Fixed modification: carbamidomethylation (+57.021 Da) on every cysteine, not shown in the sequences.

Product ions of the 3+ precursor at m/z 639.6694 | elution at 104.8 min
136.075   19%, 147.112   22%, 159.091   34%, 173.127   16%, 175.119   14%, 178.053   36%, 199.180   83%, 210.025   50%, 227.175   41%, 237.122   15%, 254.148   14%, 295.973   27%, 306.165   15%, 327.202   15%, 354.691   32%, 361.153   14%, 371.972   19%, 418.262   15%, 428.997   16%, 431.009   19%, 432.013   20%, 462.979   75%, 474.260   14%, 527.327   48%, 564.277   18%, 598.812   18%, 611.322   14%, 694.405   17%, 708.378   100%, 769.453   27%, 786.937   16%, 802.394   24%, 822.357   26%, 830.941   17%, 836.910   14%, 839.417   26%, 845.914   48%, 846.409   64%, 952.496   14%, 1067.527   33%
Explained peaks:
- y1 +R, 175.12
- y4 +DLA, 474.26
- y5 +H, 611.32
- y5²⁺, 306.17
- y6 +P, 708.38
- y6²⁺, 354.69
- y7 +M, 839.42
- y8 +L, 952.50
- y9 +D, 1067.53
- y14²⁺, 802.39
- y15²⁺ +S, 845.91
- y15³⁺, 564.28
- b2 +LL, 227.18
- y15-H2O²⁺, 836.91
- a2, 199.18
- Y immonium, 136.08
- y15²⁺+i, 846.41
Match: LLSGTSYKDLMPHDLAR
Match confidence: near certain, 99%
Next best: none
Elemental formula: C84H137N23O26S | Monoisotopic mass: 1915.9826 Da | Precursor mass error: +2.0 ppm | Matched intensity: 50% | Bonds covered: 9 of 16 | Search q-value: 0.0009

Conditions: The study's record names Homo sapiens and Mus musculus. Enzymatic digestion was performed using trypsin. Analysis was carried out on Q Exactive.